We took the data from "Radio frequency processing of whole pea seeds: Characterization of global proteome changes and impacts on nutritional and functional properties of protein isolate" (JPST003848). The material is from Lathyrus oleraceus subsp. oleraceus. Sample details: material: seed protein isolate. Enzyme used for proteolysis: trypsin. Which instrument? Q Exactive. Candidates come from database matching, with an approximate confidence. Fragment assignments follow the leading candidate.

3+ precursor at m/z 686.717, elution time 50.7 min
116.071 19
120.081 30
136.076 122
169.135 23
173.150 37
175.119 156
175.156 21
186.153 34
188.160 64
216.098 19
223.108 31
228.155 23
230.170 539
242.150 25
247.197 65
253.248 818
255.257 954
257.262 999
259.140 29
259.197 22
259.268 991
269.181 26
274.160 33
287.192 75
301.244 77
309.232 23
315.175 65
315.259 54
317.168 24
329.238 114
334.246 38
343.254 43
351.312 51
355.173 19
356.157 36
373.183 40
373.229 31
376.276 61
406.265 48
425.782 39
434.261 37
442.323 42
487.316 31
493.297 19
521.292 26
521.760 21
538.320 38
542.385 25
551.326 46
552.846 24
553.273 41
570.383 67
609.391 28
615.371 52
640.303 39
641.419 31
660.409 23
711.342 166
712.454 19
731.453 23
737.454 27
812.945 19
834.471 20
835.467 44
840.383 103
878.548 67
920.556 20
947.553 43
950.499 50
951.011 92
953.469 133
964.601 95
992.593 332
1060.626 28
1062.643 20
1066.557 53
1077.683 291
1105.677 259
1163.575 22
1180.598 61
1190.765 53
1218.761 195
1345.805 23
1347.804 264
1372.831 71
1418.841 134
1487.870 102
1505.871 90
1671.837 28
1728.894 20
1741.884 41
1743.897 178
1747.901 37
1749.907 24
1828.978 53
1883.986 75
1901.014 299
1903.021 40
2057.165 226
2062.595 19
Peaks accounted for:
  120.08 Imm-F
  136.08 Imm-Y
  175.12 y1
  230.17 cleaved tag
  259.14 y2-NH3
  259.20 a1
  287.19 b1
  373.18 y3-NH3
  406.27 a2
  434.26 b2
  493.30 a3
  521.29 b3
  553.27 y4
  640.30 y5
  711.34 y6
  812.95 y12++
  840.38 y7
  878.55 b4
  953.47 y8
  964.60 a5
  992.59 b5
  1066.56 y9
  1077.68 a6
  1105.68 b6
  1163.58 y10-NH3
  1180.60 y10
  1190.77 a7
  1218.76 b7
  1347.80 b8
  1418.84 b9
  1487.87 b10-H2O
  1505.87 b10
Putative peptide: [+229.1629]-GFSK[+229.1629]NILEASYNTR
Match probability: 99%
Runners-up: none
Bonds covered: 11 of 13
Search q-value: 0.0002
Order not shown by the fragments: Y11-T13